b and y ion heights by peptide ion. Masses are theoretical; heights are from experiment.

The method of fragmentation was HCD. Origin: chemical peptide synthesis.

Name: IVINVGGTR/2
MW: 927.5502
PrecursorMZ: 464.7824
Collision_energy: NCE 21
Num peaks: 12
213.160 62 b2
326.244 7 b3
333.188 3 y3
358.706 20 y7²⁺
390.210 32 y4
408.240 3 y8²⁺
440.287 5 b4
489.278 12 y5
539.355 6 b5
603.321 36 y6
716.405 100 y7
815.473 9 y8

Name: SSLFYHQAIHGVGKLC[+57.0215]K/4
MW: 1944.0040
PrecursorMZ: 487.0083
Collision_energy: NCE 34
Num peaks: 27
147.113 51 y1
175.071 55 b2
288.155 3 b3
303.176 5 y5²⁺
307.143 45 y2
381.221 12 y7²⁺
420.228 21 y3
435.224 9 b4
449.750 50 y8²⁺
449.915 62 y12³⁺
504.270 54 y13³⁺
541.811 16 y10²⁺
553.293 75 y14³⁺
590.987 31 y15³⁺
605.344 50 y5
605.840 46 y11²⁺
619.998 20 y16³⁺
674.369 100 y12²⁺
704.412 15 y6
755.901 55 y13²⁺
761.434 81 y7
829.435 30 y14²⁺
898.493 29 y8
1011.577 6 y9
1047.526 4 b9
1082.614 15 y10
1210.672 11 y11

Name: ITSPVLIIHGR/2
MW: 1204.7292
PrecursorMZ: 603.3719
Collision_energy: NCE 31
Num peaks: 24
175.119 4 y1
215.139 19 b2
232.140 14 y2
298.187 2 y5²⁺
302.171 1 b3
354.729 13 y6²⁺
369.199 31 y3
399.224 1 b4
404.264 7 y7²⁺
452.790 100 y8²⁺
482.283 62 y4
487.805 11 b9²⁺
496.306 60 y9²⁺
498.292 6 b5
546.830 11 y10²⁺
595.367 68 y5
611.376 4 b6
708.452 87 y6
724.460 2 b7
807.520 24 y7
904.573 72 y8
974.603 2 b9
991.605 56 y9
1092.652 19 y10

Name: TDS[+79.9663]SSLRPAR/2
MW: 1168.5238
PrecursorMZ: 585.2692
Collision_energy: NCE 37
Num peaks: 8
175.119 81 y1
217.082 19 b2
246.156 4 y2
306.701 9 y5²⁺
343.209 100 y3
350.217 16 y6²⁺
393.733 80 y7²⁺
786.458 5 y7

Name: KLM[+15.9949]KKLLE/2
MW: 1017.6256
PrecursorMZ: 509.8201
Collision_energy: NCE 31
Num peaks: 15
148.060 21 y1
242.186 7 b2
261.145 43 y2
379.751 22 b6²⁺
389.222 10 b3
436.294 100 b7²⁺
445.773 8 y7²⁺
502.324 11 y4
517.317 20 b4
630.419 24 y5
645.412 10 b5
758.496 23 b6
777.454 20 y6
871.580 7 b7
890.538 21 y7

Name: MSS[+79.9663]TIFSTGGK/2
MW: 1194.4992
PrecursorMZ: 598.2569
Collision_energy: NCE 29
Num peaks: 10
147.113 12 y1
219.080 26 b2
261.156 12 y3
362.203 20 y4
449.235 38 y5
596.304 100 y6
709.388 27 y7
810.436 17 y8
977.434 22 y9
1064.466 9 y10

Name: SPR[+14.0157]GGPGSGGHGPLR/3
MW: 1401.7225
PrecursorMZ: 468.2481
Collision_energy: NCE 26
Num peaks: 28
175.119 15 y1
290.172 48 y5²⁺
312.167 1 b7²⁺
318.682 19 y6²⁺
347.193 20 y7²⁺
355.683 2 b8²⁺
384.193 5 b9²⁺
385.256 22 y3
390.709 20 y8²⁺
412.704 6 b10²⁺
442.277 100 y4
467.746 56 y10²⁺
469.252 9 b5
481.234 53 b11²⁺
496.257 3 y11²⁺
509.744 31 b12²⁺
524.768 7 y12²⁺
558.271 3 b13²⁺
579.336 17 y5
614.813 18 b14²⁺
623.326 15 b7
636.358 10 y6
693.379 15 y7
710.358 8 b8
767.379 9 b9
780.411 6 y8
824.401 48 b10
837.433 3 y9

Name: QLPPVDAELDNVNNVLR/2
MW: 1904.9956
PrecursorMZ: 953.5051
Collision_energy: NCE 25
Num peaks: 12
242.150 3 b2
339.203 2 b3
615.357 1 y5
828.469 2 y7
832.934 100 y15²⁺
943.496 2 y8
1056.580 2 y9
1185.622 2 y10
1256.659 2 y11
1371.686 2 y12
1567.807 2 y14
1664.860 4 y15

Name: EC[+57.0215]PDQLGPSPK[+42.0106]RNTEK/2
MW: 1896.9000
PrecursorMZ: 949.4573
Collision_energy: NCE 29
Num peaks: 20
147.113 3 y1
276.155 2 y2
290.081 16 b2
377.203 4 y3
630.219 4 b5
634.852 3 y11²⁺
647.347 3 y5
698.881 37 y12²⁺
743.303 9 b6
800.324 3 b7
804.921 100 y14²⁺
876.404 4 b15²⁺
884.936 14 y15²⁺
914.505 17 y7
1098.590 34 y9
1155.612 57 y10
1268.696 20 y11
1396.754 9 y12
1511.781 3 y13
1608.834 12 y14

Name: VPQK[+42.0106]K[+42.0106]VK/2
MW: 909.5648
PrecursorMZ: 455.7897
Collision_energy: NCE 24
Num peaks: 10
147.113 3 y1
197.128 3 b2
357.729 2 y5²⁺
406.255 100 y6²⁺
416.287 1 y3
586.392 3 y4
665.398 2 b5
714.451 8 y5
764.466 2 b6
811.504 9 y6